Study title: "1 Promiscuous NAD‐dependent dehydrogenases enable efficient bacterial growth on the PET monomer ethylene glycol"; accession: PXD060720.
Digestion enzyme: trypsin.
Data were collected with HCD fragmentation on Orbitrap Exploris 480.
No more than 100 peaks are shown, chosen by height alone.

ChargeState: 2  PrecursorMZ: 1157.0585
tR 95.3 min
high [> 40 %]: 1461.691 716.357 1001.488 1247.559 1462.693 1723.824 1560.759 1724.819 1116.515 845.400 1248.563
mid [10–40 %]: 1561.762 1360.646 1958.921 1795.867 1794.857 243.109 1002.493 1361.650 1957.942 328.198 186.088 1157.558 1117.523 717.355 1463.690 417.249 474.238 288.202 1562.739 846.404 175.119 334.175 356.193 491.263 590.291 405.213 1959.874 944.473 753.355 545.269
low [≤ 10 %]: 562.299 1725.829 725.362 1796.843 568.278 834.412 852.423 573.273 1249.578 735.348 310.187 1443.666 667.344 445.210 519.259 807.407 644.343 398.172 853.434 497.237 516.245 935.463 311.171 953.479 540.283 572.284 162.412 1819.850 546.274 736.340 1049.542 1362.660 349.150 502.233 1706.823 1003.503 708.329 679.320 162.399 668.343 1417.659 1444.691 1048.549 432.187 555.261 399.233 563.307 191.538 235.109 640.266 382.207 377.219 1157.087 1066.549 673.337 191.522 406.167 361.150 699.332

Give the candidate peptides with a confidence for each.
1. GQGIYAYVTLMN(deam)GVEPSDELR (secure, 99%)

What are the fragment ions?
y13 1461.691
y6 716.357
y9 1001.488
y11 1247.559
y13+i 1462.693
y15 1723.824
y14 1560.759
y15+i 1724.819
y10 1116.515
y7 845.400
y11+i 1248.563
y14+i 1561.762
y12 1360.646
y16+i 1795.867
y16 1794.857
b3 243.109
y9+i 1002.493
y12+i 1361.650
y17 1957.942
a4 328.198
b2 186.088
y10+i 1117.523
y6+i 717.355
y13+2i 1463.690
y3 417.249
y2 288.202
y7+i 846.404
y1 175.119
internal GIY 334.175
b4 356.193
a5 491.263
b6 590.291
internal GIYA 405.213
y8 944.473
b7 753.355
a6 562.299
y15+2i 1725.829
a7 725.362
b8-H2O 834.412
b8 852.423
b6-NH3 573.273
b7-H2O 735.348
y13-H2O 1443.666
b5 519.259
internal YAY 398.172
b8+i 853.434
internal YAYV 497.237
b9-H2O 935.463
b9 953.479
b6-H2O 572.284
b7-NH3 736.340
b10-NH3 1049.542
y12+2i 1362.660
b5-NH3 502.233
y9+2i 1003.503
b10-H2O 1048.549
y3-H2O 399.233
a6+i 563.307
internal YA 235.109
b10 1066.549
y6-NH3 699.332

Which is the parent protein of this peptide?
Acetyl-coenzyme A synthetase (acsA, A1BAR9), residues 558 to 578.

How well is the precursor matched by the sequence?
The m/z should be 1157.0570 in theory, so the error is +1.3 ppm.

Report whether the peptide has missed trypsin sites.
No missed cleavages.

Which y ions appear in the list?
y1, y2, y3, y6, y7, y8, y9, y10, y11, y12, y13, y14, y15, y16 and y17.